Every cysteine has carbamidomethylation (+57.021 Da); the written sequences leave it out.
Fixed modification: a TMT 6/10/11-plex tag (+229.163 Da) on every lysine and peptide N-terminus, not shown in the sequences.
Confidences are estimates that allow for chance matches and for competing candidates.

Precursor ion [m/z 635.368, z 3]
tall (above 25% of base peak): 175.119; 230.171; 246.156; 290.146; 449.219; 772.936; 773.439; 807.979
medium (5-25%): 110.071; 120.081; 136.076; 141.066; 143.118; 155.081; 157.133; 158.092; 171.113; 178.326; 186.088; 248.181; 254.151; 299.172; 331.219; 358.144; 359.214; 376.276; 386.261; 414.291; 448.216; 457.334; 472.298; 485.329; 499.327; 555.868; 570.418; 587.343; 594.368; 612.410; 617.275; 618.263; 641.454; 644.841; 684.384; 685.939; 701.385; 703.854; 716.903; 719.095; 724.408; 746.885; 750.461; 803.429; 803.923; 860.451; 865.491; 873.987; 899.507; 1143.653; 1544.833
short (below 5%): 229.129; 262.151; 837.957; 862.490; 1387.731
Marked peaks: 175.119 [y1], 290.146 [y2], 716.903 [y10++], 773.439 [y11++], 359.214 [b1], 472.298 [b2], 499.327 [b5++], 555.868 [b6++], 612.410 [b7++], 685.939 [b8++], 750.461 [b9++], 807.979 [b10++], 865.491 [b11++], 158.092 [y1-NH3], 331.219 [a1], 120.081 [immonium F], 230.171 [tag ion]
Call: EIPAKIIFEDDR
ID confidence: very high, 99%
Mods: only the fixed ones | Molecular formula: C81[13C]8H144N18[15N]2O25 | Bonds covered: 9 of 11 | Source protein: Adenosine 5'-monophosphoramidase HINT1 (HINT1, P49773) | Protein's organism: Homo sapiens | Observed mass: 1903.082 Da | Residues the ladder does not order: P3-K5

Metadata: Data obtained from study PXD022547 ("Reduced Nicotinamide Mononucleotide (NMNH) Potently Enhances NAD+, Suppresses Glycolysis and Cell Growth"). The sample derives from Homo sapiens. Recorded for this sample: material: cultured cells. The protease used was trypsin. The mass spectrometer used was Orbitrap Fusion Lumos, with HCD as the fragmentation method.